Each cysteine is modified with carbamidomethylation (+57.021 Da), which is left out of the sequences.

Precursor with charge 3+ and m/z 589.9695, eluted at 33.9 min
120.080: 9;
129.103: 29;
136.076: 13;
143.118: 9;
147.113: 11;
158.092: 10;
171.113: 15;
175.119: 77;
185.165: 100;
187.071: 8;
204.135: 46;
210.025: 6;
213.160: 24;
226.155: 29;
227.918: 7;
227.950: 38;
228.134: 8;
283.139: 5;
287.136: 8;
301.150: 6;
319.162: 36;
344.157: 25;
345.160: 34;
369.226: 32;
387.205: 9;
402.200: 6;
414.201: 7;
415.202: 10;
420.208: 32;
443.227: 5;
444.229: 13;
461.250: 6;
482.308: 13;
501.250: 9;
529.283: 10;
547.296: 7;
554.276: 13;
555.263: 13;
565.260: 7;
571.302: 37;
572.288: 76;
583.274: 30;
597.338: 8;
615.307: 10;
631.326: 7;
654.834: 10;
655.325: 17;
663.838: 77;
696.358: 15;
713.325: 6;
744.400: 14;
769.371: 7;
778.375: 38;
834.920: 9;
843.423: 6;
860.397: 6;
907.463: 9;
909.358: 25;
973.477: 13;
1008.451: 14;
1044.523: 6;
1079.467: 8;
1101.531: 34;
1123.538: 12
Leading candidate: VIGGDPKGNSFLYTN[+0.9840]GK - 0.99
Theoretical neutral mass: 1766.8839 Da
Error: +1.6 ppm
Matched intensity: 52%
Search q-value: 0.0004
Neutral mass: 1766.887 Da
Order not shown by the fragments: G3-D5, G8-S10
Explained peaks:
120.080: immonium F
129.103: y1-H2O
136.076: immonium Y
143.118: int IG-CO
147.113: y1
171.113: int IG
185.165: a2
204.135: y2
213.160: b2
226.155: int PK
228.134: int IGG
301.150: y3-H2O
319.162: y3
402.200: y4-H2O
420.208: y4
565.260: y5-H2O
583.274: y5
615.307: y11++
631.326: int PKGNSF
654.834: y12-H2O++
655.325: y12-NH3++
663.838: y12++
696.358: y6
769.371: y15-H2O++
778.375: y15++
834.920: y16++
843.423: y7
907.463: b10-H2O
1101.531: y10

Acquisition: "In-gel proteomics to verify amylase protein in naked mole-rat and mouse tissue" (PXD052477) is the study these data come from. Organisms in this study: Mus musculus and Heterocephalus glaber. Sample conditions: extract: in-gel tryptic digest. Cleaved with trypsin. How were the spectra acquired? On Orbitrap Exploris 480, using HCD.